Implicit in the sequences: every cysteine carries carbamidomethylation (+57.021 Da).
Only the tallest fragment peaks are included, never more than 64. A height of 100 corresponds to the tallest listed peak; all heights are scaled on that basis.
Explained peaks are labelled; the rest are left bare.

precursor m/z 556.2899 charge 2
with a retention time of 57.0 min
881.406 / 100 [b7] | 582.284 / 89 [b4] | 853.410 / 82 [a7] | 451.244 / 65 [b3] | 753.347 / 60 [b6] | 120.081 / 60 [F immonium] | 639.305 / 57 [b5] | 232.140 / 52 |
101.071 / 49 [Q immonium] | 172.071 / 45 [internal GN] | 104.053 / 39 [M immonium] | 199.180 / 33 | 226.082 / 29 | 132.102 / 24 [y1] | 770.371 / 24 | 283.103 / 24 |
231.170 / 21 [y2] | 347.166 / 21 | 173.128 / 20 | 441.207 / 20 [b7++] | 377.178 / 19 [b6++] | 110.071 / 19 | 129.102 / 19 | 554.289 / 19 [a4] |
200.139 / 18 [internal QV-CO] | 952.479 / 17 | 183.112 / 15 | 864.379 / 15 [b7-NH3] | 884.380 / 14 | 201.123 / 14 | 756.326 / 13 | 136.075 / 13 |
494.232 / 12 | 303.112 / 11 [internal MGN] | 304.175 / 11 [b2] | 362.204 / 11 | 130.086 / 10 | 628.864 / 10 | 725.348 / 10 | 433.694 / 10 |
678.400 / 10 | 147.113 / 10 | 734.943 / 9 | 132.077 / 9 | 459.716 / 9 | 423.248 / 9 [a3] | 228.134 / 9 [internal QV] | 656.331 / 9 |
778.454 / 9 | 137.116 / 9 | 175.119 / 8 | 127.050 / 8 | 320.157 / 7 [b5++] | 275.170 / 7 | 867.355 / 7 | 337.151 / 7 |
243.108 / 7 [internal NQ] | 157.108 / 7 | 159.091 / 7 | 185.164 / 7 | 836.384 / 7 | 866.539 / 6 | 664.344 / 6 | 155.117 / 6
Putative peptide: RFFMGNQVL (prob. 99%)
Mass error: +0.7 ppm | Matched intensity: 60% | Backbone bonds with an ion: 7 of 8 | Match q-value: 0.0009 | Taxon: Homo sapiens | Order not fixed by the main ion series: R1-F2

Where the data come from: Organism: Homo sapiens. Conditions of this sample: strain: HEK293T; material: nuclear extract pull-down; extract: mononucleosome pull-down, in-gel digest; bait: H2AK119ub1 mononucleosome and unmodified H2A mononucleosome mixed. Protein digestion was performed with trypsin. The fragmentation method was HCD, and the measurements were made on Q Exactive.